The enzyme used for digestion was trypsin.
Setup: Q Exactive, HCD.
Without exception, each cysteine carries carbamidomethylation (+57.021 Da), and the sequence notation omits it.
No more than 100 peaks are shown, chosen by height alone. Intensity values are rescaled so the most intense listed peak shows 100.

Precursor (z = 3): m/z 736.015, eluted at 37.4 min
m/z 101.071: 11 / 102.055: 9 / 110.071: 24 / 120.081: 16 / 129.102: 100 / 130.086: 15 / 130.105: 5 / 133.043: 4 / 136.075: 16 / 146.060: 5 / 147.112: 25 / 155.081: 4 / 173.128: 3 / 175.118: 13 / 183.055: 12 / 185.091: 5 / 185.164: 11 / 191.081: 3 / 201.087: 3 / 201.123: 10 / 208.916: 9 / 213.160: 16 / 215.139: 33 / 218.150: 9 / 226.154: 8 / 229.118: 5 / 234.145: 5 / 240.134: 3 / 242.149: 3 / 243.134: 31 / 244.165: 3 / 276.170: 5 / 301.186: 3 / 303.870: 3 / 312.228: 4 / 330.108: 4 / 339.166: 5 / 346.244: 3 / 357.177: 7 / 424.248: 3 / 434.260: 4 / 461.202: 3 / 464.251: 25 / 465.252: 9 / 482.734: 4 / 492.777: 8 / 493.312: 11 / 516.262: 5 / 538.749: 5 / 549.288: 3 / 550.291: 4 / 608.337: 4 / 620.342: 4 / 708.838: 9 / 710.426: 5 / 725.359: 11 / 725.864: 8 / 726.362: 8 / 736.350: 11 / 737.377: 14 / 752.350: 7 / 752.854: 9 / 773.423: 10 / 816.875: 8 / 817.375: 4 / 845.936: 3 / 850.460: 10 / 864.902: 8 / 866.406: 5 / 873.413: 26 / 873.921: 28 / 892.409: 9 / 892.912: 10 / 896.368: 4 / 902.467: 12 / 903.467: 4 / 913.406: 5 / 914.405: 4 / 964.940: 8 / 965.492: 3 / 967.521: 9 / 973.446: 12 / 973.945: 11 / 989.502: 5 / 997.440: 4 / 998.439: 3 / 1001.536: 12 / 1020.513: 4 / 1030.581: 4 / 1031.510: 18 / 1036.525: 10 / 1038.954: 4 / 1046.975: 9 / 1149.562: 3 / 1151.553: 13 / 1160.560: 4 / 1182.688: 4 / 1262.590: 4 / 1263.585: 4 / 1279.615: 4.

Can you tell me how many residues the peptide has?
18 residues in total.

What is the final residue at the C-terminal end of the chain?
Residue: lysine (K).

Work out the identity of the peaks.
147.112,y1
218.150,y2
346.244,y3
493.312,y4
608.337,y5
850.460,y7
965.492,y8
1036.525,y9
1151.553,y10
1279.615,y11
708.838,y12++
752.350,y13++
816.875,y14++
873.413,y15++
1046.975,y17++
243.134,b2
461.202,b3
129.102,y1-H2O
130.086,y1-NH3
201.123,y2-NH3
1262.590,y11-NH3
864.902,y15-NH3++
973.446,y16-H2O++
215.139,a2
101.071,immonium Q
102.055,immonium E
110.071,immonium H
120.081,immonium F
130.105,y1-H2O 13C
752.854,y13++ 13C
817.375,y14++ 13C
873.921,y15++ 13C
973.945,y16-H2O++ 13C
1263.585,y11-NH3 13C

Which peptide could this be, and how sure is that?
IEW[Dioxidation]LESHQDADIEDFKAK
Conf.: 90%

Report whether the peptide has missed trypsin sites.
Uncut after K16; total 1.

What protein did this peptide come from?
Endoplasmic reticulum chaperone BiP (HSPA5, P11021), residues 602 to 619.

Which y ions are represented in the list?
y1, y2, y3, y4, y5, y7, y8, y9, y10, y11, y12, y13, y14, y15 and y17.

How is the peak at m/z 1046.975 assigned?
The peak at m/z 1046.975 is assigned to y17++, which represents the last 17 residues (EWLESHQDADIEDFKAK), charge 2+.